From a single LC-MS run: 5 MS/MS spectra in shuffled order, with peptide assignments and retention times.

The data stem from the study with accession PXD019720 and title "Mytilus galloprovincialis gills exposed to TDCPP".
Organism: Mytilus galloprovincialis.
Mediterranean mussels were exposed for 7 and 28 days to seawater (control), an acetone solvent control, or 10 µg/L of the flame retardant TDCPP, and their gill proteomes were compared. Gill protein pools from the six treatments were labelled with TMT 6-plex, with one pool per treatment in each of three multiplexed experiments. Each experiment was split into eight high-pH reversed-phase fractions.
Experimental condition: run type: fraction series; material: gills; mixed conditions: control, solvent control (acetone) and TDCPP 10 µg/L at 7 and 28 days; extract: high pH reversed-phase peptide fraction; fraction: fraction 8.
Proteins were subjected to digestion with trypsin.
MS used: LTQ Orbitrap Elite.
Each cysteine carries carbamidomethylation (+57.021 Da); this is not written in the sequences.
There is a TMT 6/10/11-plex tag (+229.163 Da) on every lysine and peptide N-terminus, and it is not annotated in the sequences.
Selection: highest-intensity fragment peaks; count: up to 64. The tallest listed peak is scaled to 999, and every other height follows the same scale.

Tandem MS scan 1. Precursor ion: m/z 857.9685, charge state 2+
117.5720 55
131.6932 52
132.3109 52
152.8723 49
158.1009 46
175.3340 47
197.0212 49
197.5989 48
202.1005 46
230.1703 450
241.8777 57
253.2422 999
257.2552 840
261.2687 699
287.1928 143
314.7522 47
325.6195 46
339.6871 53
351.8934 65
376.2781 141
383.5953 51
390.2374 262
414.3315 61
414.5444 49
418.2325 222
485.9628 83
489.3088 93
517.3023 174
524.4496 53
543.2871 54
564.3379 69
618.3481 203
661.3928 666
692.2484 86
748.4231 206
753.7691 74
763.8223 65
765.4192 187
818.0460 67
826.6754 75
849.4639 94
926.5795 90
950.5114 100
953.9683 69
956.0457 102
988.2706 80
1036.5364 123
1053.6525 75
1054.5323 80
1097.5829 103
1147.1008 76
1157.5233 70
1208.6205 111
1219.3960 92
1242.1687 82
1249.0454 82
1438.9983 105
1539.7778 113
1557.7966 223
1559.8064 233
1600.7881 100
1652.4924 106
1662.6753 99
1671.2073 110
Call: GMVTFTTSPGMK
Est. probability: 0.99
Explained peaks:
117.5720 55 none
131.6932 52 none
132.3109 52 none
152.8723 49 none
158.1009 46 none
175.3340 47 none
197.0212 49 none
197.5989 48 none
202.1005 46 none
230.1703 450 intact tag
241.8777 57 none
253.2422 999 none
257.2552 840 none
261.2687 699 none
287.1928 143 b1
314.7522 47 none
325.6195 46 none
339.6871 53 none
351.8934 65 none
376.2781 141 y1
383.5953 51 none
390.2374 262 a2
414.3315 61 none
414.5444 49 none
418.2325 222 b2
485.9628 83 none
489.3088 93 a3
517.3023 174 b3
524.4496 53 none
543.2871 54 none
564.3379 69 y3
618.3481 203 b4
661.3928 666 y4
692.2484 86 none
748.4231 206 y5
753.7691 74 none
763.8223 65 none
765.4192 187 b5
818.0460 67 none
826.6754 75 none
849.4639 94 y6
926.5795 90 none
950.5114 100 y7
953.9683 69 none
956.0457 102 none
988.2706 80 none
1036.5364 123 b8-H2O
1053.6525 75 none
1054.5323 80 b8
1097.5829 103 y8
1147.1008 76 none
1157.5233 70 none
1208.6205 111 b10
1219.3960 92 none
1242.1687 82 none
1249.0454 82 none
1438.9983 105 none
1539.7778 113 none
1557.7966 223 none
1559.8064 233 none
1600.7881 100 none
1652.4924 106 none
1662.6753 99 none
1671.2073 110 none
tR = 127.1 min

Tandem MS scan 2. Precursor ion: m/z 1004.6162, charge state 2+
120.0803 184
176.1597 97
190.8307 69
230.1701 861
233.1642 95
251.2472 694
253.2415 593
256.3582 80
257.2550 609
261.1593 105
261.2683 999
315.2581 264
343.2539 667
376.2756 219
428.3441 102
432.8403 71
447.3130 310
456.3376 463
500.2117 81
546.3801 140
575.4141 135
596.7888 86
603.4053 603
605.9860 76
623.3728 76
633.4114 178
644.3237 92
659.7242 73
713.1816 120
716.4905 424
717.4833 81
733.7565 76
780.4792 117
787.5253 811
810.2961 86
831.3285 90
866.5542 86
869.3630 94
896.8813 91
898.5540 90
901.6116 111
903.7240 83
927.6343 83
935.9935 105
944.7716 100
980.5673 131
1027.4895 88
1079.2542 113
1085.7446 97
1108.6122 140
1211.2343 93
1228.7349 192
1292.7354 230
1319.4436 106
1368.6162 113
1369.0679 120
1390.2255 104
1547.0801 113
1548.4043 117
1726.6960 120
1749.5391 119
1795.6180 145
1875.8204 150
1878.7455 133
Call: IIFLALQEAFSVAK
Est. probability: 0.99
Explained peaks:
120.0803 184 imm(F)
176.1597 97 none
190.8307 69 none
230.1701 861 intact tag
233.1642 95 internal IF-CO
251.2472 694 none
253.2415 593 none
256.3582 80 none
257.2550 609 none
261.1593 105 internal IF
261.2683 999 none
315.2581 264 a1
343.2539 667 b1
376.2756 219 y1
428.3441 102 a2
432.8403 71 none
447.3130 310 y2
456.3376 463 b2
500.2117 81 none
546.3801 140 y3
575.4141 135 a3
596.7888 86 none
603.4053 603 b3
605.9860 76 none
623.3728 76 none
633.4114 178 y4
644.3237 92 none
659.7242 73 none
713.1816 120 none
716.4905 424 b4
717.4833 81 none
733.7565 76 none
780.4792 117 y5
787.5253 811 b5
810.2961 86 none
831.3285 90 none
866.5542 86 none
869.3630 94 none
896.8813 91 none
898.5540 90 none
901.6116 111 none
903.7240 83 none
927.6343 83 none
935.9935 105 none
944.7716 100 none
980.5673 131 y7
1027.4895 88 none
1079.2542 113 none
1085.7446 97 none
1108.6122 140 y8
1211.2343 93 none
1228.7349 192 b9
1292.7354 230 y10
1319.4436 106 none
1368.6162 113 none
1369.0679 120 none
1390.2255 104 none
1547.0801 113 none
1548.4043 117 none
1726.6960 120 none
1749.5391 119 none
1795.6180 145 none
1875.8204 150 none
1878.7455 133 none
tR = 247.9 min

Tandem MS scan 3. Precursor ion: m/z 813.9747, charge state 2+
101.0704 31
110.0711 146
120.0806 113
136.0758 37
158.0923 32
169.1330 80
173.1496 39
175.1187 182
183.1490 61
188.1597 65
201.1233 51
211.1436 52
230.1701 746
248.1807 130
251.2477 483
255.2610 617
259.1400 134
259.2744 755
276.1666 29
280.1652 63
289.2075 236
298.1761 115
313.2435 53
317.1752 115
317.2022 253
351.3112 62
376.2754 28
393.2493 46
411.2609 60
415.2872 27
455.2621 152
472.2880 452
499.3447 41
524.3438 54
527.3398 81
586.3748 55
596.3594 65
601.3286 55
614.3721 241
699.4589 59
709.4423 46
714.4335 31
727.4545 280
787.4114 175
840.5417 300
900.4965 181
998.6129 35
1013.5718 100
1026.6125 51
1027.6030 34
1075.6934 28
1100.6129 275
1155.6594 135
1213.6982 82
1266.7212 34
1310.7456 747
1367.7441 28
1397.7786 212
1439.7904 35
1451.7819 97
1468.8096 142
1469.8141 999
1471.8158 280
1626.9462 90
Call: SPLSIIWEPVTR
Est. probability: 0.99
Explained peaks:
101.0704 31 none
110.0711 146 none
120.0806 113 none
136.0758 37 none
158.0923 32 y1-NH3
169.1330 80 none
173.1496 39 none
175.1187 182 y1
183.1490 61 internal PL-CO
188.1597 65 none
201.1233 51 internal LS
211.1436 52 internal PL
230.1701 746 intact tag
248.1807 130 none
251.2477 483 none
255.2610 617 none
259.1400 134 y2-NH3
259.2744 755 none
276.1666 29 y2
280.1652 63 internal PLS-H2O
289.2075 236 a1
298.1761 115 internal PLS
313.2435 53 none
317.1752 115 none
317.2022 253 b1
351.3112 62 none
376.2754 28 none
393.2493 46 none
411.2609 60 internal PLSI
415.2872 27 none
455.2621 152 y4-NH3
472.2880 452 y4
499.3447 41 a3
524.3438 54 internal PLSII
527.3398 81 b3
586.3748 55 a4
596.3594 65 b4-H2O
601.3286 55 y5
614.3721 241 b4
699.4589 59 a5
709.4423 46 b5-H2O
714.4335 31 none
727.4545 280 b5
787.4114 175 y6
840.5417 300 b6
900.4965 181 y7
998.6129 35 none
1013.5718 100 y8
1026.6125 51 b7
1027.6030 34 none
1075.6934 28 none
1100.6129 275 y9
1155.6594 135 b8
1213.6982 82 y10
1266.7212 34 none
1310.7456 747 y11
1367.7441 28 none
1397.7786 212 none
1439.7904 35 none
1451.7819 97 none
1468.8096 142 none
1469.8141 999 none
1471.8158 280 none
1626.9462 90 precursor
tR = 182.8 min

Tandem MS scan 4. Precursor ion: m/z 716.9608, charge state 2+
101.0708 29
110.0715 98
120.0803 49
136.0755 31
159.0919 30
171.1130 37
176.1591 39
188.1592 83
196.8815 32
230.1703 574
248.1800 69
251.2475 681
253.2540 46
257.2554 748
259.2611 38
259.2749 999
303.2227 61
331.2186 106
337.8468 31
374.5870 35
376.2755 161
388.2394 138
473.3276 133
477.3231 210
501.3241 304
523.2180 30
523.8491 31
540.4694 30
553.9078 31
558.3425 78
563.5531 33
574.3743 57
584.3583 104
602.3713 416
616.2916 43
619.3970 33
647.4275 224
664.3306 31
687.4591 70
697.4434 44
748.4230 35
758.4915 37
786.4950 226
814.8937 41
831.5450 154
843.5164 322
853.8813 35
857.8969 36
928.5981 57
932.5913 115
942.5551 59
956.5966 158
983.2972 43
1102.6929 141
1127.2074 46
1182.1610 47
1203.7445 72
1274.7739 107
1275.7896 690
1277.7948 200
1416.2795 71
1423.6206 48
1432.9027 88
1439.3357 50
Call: TGLTIAGITK
Est. probability: 0.99
Explained peaks:
101.0708 29 none
110.0715 98 none
120.0803 49 none
136.0755 31 none
159.0919 30 none
171.1130 37 none
176.1591 39 none
188.1592 83 none
196.8815 32 none
230.1703 574 intact tag
248.1800 69 none
251.2475 681 none
253.2540 46 none
257.2554 748 none
259.2611 38 none
259.2749 999 none
303.2227 61 a1
331.2186 106 b1
337.8468 31 none
374.5870 35 none
376.2755 161 y1
388.2394 138 b2
473.3276 133 a3
477.3231 210 y2
501.3241 304 b3
523.2180 30 none
523.8491 31 none
540.4694 30 none
553.9078 31 none
558.3425 78 none
563.5531 33 none
574.3743 57 a4
584.3583 104 b4-H2O
602.3713 416 b4
616.2916 43 none
619.3970 33 none
647.4275 224 y4
664.3306 31 none
687.4591 70 none
697.4434 44 b5-H2O
748.4230 35 none
758.4915 37 a6
786.4950 226 b6
814.8937 41 none
831.5450 154 y6
843.5164 322 b7
853.8813 35 none
857.8969 36 none
928.5981 57 a8
932.5913 115 y7
942.5551 59 none
956.5966 158 b8
983.2972 43 none
1102.6929 141 y9
1127.2074 46 none
1182.1610 47 none
1203.7445 72 none
1274.7739 107 none
1275.7896 690 none
1277.7948 200 none
1416.2795 71 none
1423.6206 48 none
1432.9027 88 none
1439.3357 50 none
tR = 130.9 min

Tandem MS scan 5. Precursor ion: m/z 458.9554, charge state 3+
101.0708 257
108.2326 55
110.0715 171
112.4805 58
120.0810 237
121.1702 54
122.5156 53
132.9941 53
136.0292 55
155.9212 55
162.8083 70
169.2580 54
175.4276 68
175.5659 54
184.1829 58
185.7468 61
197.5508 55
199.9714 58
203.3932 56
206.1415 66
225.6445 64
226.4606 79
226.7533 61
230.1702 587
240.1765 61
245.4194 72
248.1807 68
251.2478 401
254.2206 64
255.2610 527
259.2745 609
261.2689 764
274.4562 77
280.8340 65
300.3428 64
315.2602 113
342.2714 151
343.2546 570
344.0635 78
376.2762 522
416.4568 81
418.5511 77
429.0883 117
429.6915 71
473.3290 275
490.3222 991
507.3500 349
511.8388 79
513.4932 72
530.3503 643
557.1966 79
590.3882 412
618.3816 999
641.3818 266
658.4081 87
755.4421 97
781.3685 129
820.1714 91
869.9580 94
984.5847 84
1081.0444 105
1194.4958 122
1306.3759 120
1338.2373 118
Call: LFQVQGPK
Est. probability: 0.99
Explained peaks:
101.0708 257 imm(Q)
108.2326 55 none
110.0715 171 none
112.4805 58 none
120.0810 237 imm(F)
121.1702 54 none
122.5156 53 none
132.9941 53 none
136.0292 55 none
155.9212 55 none
162.8083 70 none
169.2580 54 none
175.4276 68 none
175.5659 54 none
184.1829 58 none
185.7468 61 none
197.5508 55 none
199.9714 58 none
203.3932 56 none
206.1415 66 none
225.6445 64 none
226.4606 79 none
226.7533 61 none
230.1702 587 intact tag
240.1765 61 none
245.4194 72 none
248.1807 68 none
251.2478 401 none
254.2206 64 none
255.2610 527 none
259.2745 609 none
261.2689 764 none
274.4562 77 none
280.8340 65 none
300.3428 64 none
315.2602 113 a1
342.2714 151 none
343.2546 570 b1
344.0635 78 none
376.2762 522 y1
416.4568 81 none
418.5511 77 none
429.0883 117 none
429.6915 71 none
473.3290 275 y2
490.3222 991 b2
507.3500 349 none
511.8388 79 none
513.4932 72 none
530.3503 643 y3
557.1966 79 none
590.3882 412 a3
618.3816 999 b3
641.3818 266 y4-NH3
658.4081 87 y4
755.4421 97 none
781.3685 129 none
820.1714 91 none
869.9580 94 none
984.5847 84 none
1081.0444 105 none
1194.4958 122 none
1306.3759 120 none
1338.2373 118 none
tR = 122.1 min